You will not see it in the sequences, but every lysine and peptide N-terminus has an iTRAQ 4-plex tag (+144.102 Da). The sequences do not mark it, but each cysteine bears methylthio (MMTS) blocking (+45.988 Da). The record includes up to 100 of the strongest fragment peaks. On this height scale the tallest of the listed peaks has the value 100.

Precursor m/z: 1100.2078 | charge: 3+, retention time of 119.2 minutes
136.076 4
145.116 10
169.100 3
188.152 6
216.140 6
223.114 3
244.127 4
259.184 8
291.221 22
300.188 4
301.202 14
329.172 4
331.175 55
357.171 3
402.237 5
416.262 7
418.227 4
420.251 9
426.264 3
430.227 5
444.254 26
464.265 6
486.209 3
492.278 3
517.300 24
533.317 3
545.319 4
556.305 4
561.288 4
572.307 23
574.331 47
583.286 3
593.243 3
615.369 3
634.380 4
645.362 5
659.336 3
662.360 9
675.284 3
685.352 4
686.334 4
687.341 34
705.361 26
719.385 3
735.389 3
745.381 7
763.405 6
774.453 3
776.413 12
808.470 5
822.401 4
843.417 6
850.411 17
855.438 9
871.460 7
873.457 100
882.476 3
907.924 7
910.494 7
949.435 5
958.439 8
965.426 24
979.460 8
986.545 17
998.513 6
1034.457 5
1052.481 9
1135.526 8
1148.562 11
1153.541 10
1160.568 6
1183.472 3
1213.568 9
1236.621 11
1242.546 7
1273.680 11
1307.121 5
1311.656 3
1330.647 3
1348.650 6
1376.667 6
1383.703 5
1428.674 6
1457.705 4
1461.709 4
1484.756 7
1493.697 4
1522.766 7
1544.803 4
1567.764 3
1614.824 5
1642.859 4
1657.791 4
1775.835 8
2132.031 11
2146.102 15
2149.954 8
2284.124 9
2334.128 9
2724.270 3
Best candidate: ADIQDYDSTPKYETFSYLPAMGPEK
How sure: 0.99
Other contenders: n/a
Modified residues: only the fixed ones | Calculated monoisotopic mass: 3297.6117 Da | Backbone bonds with an ion: 20 of 24 | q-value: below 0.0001 | Species: Acidithiobacillus ferrooxidans | Observed mass: 3297.602 Da
Interpreted peaks:
mz,ion
420.251,y2
517.300,y3
574.331,y4
705.361,y5
776.413,y6
873.457,y7
986.545,y8
1236.621,y10
1383.703,y11
1484.756,y12
2146.102,y16
331.175,b2
444.254,b3
572.307,b4
687.341,b5
850.411,b6
965.426,b7
1052.481,b8
1522.766,b11
843.417,b12++
907.924,b13++
958.439,b14++
1213.568,b18++
855.438,y7-H2O
1034.457,b8-H2O
949.435,b14-H2O++
2132.031,b16-H2O
188.152,a1
416.262,a3
533.317,internal PKY
662.360,internal PKYE
763.405,internal PKYET
136.076,immonium Y

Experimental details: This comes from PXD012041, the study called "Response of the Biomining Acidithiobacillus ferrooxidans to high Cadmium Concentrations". The sample under study is from Acidithiobacillus ferrooxidans ATCC 53993. Sample conditions: strain: ATCC 53993; material: cells; itraq mix: control (114), adapted to 100 mM CdSO4 (115), 60 min shock in 75 mM CdSO4 (116). The digest was prepared with trypsin. Data acquired on TripleTOF 5600.